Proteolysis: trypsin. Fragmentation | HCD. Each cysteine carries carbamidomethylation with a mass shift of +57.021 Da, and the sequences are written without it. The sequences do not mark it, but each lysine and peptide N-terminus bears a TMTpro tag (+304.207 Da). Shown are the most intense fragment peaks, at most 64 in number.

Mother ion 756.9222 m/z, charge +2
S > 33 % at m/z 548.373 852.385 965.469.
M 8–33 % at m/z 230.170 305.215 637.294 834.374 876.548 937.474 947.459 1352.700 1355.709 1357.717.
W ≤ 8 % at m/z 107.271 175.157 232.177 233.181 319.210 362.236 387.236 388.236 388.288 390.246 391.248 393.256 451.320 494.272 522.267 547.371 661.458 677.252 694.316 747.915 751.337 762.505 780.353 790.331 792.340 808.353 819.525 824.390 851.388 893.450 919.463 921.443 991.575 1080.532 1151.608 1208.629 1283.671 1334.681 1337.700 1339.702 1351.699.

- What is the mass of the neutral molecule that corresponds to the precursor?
  The neutral mass is 1511.830 Da, from (m/z − 1.00728) × 2.

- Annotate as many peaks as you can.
  451.32 y1 | 548.37 y2 | 661.46 y3 | 762.51 y4 | 819.53 y5 | 876.55 y6 | 991.58 y7 | 1151.61 y8 | 362.24 b1 | 522.27 b2 | 637.29 b3 | 694.32 b4 | 751.34 b5 | 852.39 b6 | 965.47 b7 | 834.37 b6-H2O | 947.46 b7-H2O | 494.27 a2 | 824.39 a6 | 937.47 a7 | 747.92 parent-H2O^2+ | 305.22 cleaved tag

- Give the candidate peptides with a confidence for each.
  #1 GCDGGTIPK, 0.99

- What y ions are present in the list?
  y1, y2, y3, y4, y5, y6, y7 and y8.

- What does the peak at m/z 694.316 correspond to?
  m/z 694.316: b4, the first 4 residues (GCDG), charge 1+.

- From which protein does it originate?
  Replication termination factor 2 (RTF2, Q9BY42, Homo sapiens), residues 2 to 10.

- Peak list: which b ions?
  b1, b2, b3, b4, b5, b6 and b7.